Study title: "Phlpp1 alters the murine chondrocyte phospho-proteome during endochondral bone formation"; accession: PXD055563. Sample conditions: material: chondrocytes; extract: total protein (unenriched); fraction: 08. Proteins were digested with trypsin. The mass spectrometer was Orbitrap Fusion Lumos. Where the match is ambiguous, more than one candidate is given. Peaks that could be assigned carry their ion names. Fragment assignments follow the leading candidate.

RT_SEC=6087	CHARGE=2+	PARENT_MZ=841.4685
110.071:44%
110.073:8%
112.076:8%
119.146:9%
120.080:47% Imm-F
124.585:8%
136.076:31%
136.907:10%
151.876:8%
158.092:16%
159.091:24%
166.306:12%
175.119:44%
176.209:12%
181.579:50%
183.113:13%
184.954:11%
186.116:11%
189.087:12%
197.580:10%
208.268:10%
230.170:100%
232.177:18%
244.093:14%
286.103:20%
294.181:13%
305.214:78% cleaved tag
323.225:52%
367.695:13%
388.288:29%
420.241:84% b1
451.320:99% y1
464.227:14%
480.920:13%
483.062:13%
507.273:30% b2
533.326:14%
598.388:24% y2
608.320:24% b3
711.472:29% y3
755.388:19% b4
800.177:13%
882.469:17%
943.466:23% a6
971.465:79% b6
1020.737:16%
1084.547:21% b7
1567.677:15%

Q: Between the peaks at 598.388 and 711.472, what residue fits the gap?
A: Gap 113.084: leucine or isoleucine (L/I), residue mass 113.084.

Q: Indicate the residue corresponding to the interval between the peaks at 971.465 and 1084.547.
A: The gap equals 113.082 and corresponds to leucine or isoleucine (L/I), which has a residue mass of 113.084.

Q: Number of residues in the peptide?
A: Residues: 9.

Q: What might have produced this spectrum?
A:
- [+304.2071]-N[+0.9840]STFSELFK[+304.2071], almost certain, 99%

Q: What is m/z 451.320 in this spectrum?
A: It is y1 at m/z 451.320: the last residue (K), charge 1+.